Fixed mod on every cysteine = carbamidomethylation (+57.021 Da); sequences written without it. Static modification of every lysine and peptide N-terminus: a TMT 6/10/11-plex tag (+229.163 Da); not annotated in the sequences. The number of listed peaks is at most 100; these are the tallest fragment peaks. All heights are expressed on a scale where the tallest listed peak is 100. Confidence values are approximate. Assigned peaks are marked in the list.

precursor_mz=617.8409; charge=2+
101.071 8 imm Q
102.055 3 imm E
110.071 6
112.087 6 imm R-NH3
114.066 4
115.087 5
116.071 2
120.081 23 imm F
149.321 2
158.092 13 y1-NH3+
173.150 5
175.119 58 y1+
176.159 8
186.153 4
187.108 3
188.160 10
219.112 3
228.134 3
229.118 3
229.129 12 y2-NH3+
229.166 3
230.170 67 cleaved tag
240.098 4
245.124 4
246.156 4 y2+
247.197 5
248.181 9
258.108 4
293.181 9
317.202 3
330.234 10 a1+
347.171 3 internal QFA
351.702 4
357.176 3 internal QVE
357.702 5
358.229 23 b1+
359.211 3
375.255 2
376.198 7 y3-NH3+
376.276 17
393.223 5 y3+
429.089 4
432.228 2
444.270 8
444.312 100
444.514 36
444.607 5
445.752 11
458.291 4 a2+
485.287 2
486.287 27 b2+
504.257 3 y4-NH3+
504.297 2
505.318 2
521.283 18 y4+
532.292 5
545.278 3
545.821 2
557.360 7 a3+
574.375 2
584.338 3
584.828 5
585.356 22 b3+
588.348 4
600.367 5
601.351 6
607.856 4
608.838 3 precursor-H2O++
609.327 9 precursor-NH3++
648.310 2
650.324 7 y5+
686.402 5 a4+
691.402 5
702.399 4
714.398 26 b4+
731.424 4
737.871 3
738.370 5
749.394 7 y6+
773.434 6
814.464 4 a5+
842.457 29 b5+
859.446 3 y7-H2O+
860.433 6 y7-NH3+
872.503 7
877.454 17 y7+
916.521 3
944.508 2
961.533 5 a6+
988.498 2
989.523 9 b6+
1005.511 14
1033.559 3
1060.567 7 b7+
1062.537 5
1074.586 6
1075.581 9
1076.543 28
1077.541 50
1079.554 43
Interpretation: QQVEQFAR
Conf.: 0.99
Other candidates: n/a
Elemental formula: C51[13C]4H88N15[15N]O16 | Precursor error: +0.3 ppm | Bonds covered: 7 of 7 | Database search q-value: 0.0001 | Taxon: Rattus norvegicus

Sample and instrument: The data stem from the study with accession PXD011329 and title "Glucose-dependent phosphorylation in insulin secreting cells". This one is from Rattus norvegicus. The sample: strain: INS-1E; material: cell lysate; medium: Krebs-Ringer bicarbonate HEPES buffer; multiplexed conditions: high glucose 16.7 mM and low glucose 2.5 mM at 5, 30 and 60 min. Digestion enzyme: trypsin. These spectra were measured on LTQ Orbitrap Elite.